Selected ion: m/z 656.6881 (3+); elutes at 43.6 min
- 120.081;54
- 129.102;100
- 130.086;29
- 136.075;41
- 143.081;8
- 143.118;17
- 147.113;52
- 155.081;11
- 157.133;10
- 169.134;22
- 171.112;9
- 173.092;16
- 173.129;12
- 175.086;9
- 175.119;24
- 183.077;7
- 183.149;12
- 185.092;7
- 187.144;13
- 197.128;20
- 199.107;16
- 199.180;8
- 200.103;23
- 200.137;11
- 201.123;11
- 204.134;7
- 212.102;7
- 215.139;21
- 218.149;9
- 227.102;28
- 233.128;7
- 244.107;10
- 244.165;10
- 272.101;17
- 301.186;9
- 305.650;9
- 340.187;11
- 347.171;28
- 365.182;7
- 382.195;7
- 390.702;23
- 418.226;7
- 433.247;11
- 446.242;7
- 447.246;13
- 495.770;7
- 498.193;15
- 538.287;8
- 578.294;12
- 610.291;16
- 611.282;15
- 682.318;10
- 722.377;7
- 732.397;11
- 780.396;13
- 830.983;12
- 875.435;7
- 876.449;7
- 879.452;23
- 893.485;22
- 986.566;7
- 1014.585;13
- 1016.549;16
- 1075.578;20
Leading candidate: KGGTEHLGLPVFNTVAEAK - 99%
Calculated monoisotopic mass: 1967.0476 Da; Observed mass: 1967.042 Da
What each peak is: 120.081 F immonium | 129.102 y1-H2O+ | 130.086 y1-NH3+ | 147.113 y1+ | 200.137 y2-H2O+ | 201.123 y2-NH3+ | 218.149 y2+ | 305.650 b6++ | 382.195 b8-NH3++ | 390.702 b8++ | 418.226 y4+ | 447.246 b9++ | 495.770 b10++ | 538.287 y10++ | 610.291 b6+ | 732.397 y7+ | 780.396 b8+ | 876.449 b9-NH3+ | 879.452 y8+ | 893.485 b9+ | 1075.578 y10+

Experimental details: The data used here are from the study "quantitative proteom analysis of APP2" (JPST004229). Material from Arabidopsis thaliana was analysed. The protease here was trypsin. Instrument: Orbitrap Exploris 480; fragmentation: HCD.